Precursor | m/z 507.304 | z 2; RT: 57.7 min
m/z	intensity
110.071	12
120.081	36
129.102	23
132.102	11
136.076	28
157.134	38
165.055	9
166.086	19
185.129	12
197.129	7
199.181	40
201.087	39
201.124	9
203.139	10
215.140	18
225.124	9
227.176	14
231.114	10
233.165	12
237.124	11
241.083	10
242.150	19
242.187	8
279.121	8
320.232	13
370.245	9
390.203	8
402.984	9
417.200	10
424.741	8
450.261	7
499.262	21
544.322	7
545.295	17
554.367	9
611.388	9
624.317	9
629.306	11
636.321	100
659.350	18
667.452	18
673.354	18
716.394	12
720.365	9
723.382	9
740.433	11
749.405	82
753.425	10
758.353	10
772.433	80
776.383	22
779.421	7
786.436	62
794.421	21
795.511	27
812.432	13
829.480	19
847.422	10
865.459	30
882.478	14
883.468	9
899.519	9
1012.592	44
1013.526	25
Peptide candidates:
  ALLKQIQEA (90%)
Mods: none
Elemental formula: C45H80N12O14
Calculated monoisotopic mass: 1012.5917 Da
Backbone bonds with an ion: 5 of 8
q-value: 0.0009
Protein: Inhibitor of growth protein 4 (ING4, Q9UNL4)
Residues: 63-71
Taxon: Homo sapiens
Measured neutral mass: 1012.593 Da
Explained peaks: 716.394 -> y6 | 829.480 -> y7 +L | 185.129 -> b2 +AL | 554.367 -> b5 +LKQ | 667.452 -> b6 +I | 795.511 -> b7 +Q | 201.087 -> y2-H2O | 157.134 -> a2

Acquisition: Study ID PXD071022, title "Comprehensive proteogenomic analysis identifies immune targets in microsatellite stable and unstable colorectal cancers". Biological source: Homo sapiens. Sample details: material: primary tumor tissue (colon); clinical group: colorectal signet ring cell carcinoma; extract: HLA class I peptides (W6/32 immunoprecipitation). Protease: none. Data acquired on Orbitrap Ascend.